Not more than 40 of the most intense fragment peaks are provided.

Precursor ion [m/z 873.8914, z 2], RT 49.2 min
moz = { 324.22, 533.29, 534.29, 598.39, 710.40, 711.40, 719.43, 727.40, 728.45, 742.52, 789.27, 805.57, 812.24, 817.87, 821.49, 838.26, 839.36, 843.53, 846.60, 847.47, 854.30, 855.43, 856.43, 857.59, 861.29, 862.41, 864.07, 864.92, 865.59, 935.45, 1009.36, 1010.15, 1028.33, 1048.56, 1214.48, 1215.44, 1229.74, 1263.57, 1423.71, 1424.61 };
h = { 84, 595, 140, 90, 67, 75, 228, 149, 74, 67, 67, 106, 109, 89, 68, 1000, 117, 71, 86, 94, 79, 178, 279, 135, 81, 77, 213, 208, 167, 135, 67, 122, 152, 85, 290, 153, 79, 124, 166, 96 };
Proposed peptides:
#1 HWC(cam)SQLTDADGPFGR - 0.99
Modifications: carbamidomethylation on C3; Molecular formula: C75H107N23O24S; Theoretical neutral mass: 1745.7580 Da; Explained intensity: 39%; Bonds covered: 7 of 14; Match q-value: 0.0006; From protein: Mucin-5AC (MUC5AC, P98088); Order not shown by the fragments: S4-Q5, T7-D8, A9-D10, G11-R15
Annotated peaks: 324.22 b2, 533.29 y5, 534.29 y5 iso1, 719.43 y7, 805.57 y14++, 812.24 b6, 935.45 y9, 1028.33 b8, 1048.56 y10, 1214.48 b10, 1215.44 b10 iso1, 1263.57 y12, 1423.71 y13, 1424.61 y13 iso1

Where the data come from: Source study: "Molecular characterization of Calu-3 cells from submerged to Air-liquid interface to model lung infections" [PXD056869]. This sample is of Homo sapiens origin. Calu-3 lung epithelial cells were grown submerged (non-polarized) or at air-liquid interface (polarized) and profiled by label-free proteomics. The study asks which pathways differ between the two culture conditions and how polarization affects SARS-CoV-2 susceptibility. Recorded for this sample: strain: Calu-3; material: lung epithelial cells. The protein sample was treated with trypsin for digestion. Tandem mass spectra were obtained on LTQ Orbitrap Velos by means of CID fragmentation. Fragment tolerance: 0.5 m/z.